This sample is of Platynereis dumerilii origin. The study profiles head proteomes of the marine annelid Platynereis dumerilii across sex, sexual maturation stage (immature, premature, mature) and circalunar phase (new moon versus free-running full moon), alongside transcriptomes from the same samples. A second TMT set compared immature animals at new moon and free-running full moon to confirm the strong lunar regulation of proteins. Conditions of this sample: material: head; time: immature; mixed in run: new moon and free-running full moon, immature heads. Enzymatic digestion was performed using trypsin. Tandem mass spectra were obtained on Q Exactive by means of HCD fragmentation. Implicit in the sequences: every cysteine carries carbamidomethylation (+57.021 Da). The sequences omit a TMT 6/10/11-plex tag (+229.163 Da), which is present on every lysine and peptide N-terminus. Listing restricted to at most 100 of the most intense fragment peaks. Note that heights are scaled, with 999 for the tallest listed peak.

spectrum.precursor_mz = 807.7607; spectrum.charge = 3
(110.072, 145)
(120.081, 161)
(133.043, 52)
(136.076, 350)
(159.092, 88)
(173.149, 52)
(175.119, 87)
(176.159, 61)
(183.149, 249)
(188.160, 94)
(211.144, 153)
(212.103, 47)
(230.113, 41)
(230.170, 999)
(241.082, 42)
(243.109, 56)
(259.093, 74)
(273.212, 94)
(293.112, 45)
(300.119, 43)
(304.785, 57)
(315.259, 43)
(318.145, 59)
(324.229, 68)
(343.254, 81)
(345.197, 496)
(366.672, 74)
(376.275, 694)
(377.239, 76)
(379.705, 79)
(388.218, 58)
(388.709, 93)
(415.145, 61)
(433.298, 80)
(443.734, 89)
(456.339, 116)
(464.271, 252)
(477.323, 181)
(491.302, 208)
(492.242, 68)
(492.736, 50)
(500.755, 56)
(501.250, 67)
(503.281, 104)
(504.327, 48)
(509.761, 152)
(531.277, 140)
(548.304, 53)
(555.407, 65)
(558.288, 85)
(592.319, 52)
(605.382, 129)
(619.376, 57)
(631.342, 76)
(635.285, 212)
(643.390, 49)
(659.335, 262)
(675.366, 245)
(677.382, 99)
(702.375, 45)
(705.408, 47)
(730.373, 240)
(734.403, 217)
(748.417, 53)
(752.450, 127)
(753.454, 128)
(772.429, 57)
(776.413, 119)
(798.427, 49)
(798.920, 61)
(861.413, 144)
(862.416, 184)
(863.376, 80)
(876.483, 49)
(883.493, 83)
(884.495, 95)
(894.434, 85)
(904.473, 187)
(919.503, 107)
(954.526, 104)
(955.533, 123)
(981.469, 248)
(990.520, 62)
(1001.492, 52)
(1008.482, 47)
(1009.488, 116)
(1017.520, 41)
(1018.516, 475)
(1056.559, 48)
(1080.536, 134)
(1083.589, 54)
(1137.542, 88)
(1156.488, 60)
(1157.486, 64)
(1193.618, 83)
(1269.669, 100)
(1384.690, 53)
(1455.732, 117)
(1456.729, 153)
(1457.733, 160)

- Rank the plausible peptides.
  1. FSPNTQNPIIVSCGWDK - very strong, 99%

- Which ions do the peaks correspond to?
  imm(F)	120.081
imm(C(cam))	133.043
imm(W)	159.092
whole tag	230.170
int. PII	324.229
y1	376.275
b1	377.239
b2	464.271
y2	491.302
b4	675.366
y3	677.382
y10(2+)	702.375
y4	734.403
a5	748.417
b5	776.413
a6	876.483
y5	894.434
b6	904.473
y6	981.469
a7	990.520
b7-NH3	1001.492
b7	1018.516
y7	1080.536
y8	1193.618

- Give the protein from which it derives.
  Small ribosomal subunit protein RACK1 (RACK1, D2D3S7), residues 157 to 173.